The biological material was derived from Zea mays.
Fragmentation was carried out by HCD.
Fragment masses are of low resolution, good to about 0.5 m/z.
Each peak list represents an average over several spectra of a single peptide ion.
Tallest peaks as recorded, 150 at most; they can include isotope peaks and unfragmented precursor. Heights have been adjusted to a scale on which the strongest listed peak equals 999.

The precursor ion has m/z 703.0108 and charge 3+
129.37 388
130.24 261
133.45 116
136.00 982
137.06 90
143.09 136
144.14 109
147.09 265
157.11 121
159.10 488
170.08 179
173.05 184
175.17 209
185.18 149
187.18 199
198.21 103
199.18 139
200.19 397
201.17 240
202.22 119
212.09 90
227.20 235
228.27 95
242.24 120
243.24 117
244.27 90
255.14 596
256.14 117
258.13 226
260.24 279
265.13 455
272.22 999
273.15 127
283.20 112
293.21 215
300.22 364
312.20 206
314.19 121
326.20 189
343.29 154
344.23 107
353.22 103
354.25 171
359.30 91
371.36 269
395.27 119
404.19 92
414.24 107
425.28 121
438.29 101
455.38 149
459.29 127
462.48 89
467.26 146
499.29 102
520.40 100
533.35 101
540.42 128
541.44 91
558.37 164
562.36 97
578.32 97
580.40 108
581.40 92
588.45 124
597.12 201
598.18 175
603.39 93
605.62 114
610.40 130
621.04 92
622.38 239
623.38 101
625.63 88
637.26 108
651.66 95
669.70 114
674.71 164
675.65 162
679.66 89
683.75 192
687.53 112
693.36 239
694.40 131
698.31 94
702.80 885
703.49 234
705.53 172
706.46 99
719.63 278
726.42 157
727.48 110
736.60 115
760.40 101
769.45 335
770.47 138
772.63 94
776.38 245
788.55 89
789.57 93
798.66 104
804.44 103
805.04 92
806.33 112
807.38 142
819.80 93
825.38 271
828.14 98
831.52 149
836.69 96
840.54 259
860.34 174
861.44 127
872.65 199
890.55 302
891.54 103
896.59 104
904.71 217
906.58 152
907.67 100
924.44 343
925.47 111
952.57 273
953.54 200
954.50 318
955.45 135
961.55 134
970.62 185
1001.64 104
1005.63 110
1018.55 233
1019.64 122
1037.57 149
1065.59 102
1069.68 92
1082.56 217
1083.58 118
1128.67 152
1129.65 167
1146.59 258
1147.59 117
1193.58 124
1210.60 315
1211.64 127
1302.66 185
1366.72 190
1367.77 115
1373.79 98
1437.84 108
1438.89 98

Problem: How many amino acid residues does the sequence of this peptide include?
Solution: Length: 18 residues.

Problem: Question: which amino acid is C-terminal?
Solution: It is arginine (R).

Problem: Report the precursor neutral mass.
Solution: Using (m/z − 1.00728) × 3, the mass is 2106.011 Da.

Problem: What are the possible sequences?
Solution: WLAEGIAGVQQNAFYM(ox)HR
Chance of being right: 0.99

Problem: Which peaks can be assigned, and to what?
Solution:
| m/z | ion |
|---|---|
| 272.22 | a2 |
| 136.00 | imm Y |
| 159.10 | imm W |
| 300.22 | b2 |
| 769.45 | y5 |
| 954.50 | y7 |
| 1210.60 | y9 |
| 719.63 | y12++ |
| 840.54 | y6 |
| 622.38 | y4 |
| 904.71 | y16++ |
| 1082.56 | y8 |
| 175.17 | y1 |
| 312.20 | y2 |
| 1366.72 | y11 |
| 343.29 | a3 |
| 770.47 | y5 13C |
| 955.45 | y7 13C |
| 459.29 | y3 |
| 1211.64 | y9 13C |
| 1083.58 | y8 13C |
| 1367.77 | y11 13C |
| 1437.84 | y12 |
| 353.22 | b3-H2O |
| 804.44 | y14++ |
| 623.38 | y4 13C |
| 1438.89 | y12 13C |

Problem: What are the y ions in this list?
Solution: y1, y2, y3, y4, y5, y6, y7, y8, y9, y11, y12, y14 and y16.